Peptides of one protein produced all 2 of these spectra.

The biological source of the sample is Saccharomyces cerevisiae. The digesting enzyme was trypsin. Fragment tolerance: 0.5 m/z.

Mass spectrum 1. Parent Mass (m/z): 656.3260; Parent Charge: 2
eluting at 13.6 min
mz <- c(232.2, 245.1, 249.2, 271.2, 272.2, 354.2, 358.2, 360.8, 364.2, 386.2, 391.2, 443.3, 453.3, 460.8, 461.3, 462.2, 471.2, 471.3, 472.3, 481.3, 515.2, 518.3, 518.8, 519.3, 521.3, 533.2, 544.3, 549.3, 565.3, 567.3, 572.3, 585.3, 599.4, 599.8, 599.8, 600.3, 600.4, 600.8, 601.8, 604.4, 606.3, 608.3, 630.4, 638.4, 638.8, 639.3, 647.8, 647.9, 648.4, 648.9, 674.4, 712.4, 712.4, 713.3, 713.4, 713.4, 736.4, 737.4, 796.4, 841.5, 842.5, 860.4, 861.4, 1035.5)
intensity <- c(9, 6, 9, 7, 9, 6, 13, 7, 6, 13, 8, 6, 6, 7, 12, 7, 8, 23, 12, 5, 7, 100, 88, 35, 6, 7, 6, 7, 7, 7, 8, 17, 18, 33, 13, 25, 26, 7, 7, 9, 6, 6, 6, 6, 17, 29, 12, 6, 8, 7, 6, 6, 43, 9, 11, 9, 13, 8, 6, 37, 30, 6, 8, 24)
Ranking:
1) LYH[Carbamidomethyl]EFNYIR: 0.90
Labelled peaks: a2 = 249.2; y2-NH3 = 271.2; a3 = 443.3; b3-H2O = 453.3; b3 = 471.3; y7++ = 518.3; y4 = 565.3; a4 = 572.3; y8++ = 599.8; b4 = 600.4; y5 = 712.4; y5 iso1 = 713.3; y6 = 841.5; b6 = 861.4; y7 = 1035.5

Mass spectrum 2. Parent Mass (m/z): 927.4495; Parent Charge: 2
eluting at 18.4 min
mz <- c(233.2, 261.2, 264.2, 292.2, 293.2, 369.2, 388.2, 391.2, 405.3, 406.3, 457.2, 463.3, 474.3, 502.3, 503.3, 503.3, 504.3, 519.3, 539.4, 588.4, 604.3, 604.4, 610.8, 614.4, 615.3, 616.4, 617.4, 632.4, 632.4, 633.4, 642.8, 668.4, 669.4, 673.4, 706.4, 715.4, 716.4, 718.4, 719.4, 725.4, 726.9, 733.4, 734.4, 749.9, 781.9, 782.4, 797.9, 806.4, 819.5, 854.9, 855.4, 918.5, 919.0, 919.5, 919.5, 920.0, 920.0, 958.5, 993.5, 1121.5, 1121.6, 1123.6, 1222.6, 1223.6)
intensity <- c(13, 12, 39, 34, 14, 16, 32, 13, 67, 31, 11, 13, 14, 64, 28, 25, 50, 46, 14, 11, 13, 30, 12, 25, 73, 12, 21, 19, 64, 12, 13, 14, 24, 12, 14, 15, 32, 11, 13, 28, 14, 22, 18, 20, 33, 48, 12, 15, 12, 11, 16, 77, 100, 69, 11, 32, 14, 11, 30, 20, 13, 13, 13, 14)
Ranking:
1) QYINLTQC[Carbamidomethyl]DTLEDLK: 0.99
Labelled peaks: a2 = 264.2; b2 = 292.2; b3-NH3 = 388.2; b3 = 405.3; b4-NH3 = 502.3; b4-NH3 iso1 = 503.3; y4 = 504.3; b4 = 519.3; a5 = 604.4; b5-H2O = 614.4; b5-NH3 = 615.3; b5-NH3 iso1 = 616.4; y5 = 617.4; b5 = 632.4; b5 iso1 = 633.4; y11++ = 668.4; b6-H2O = 715.4; b6-NH3 = 716.4; y6 = 718.4; y12++ = 725.4; b6 = 733.4; y13++ = 781.9; precursor-H2O++ = 918.5; y8 = 993.5; y9 = 1121.5; y10 = 1222.6

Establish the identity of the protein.
V-type proton ATPase subunit d (VMA6, P32366).

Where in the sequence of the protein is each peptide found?
QYINLTQCDTLEDLK (29-43), LYHEFNYIR (76-84).

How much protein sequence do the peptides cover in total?
Of the 345 residues in the protein, the peptides cover 24, or 7%.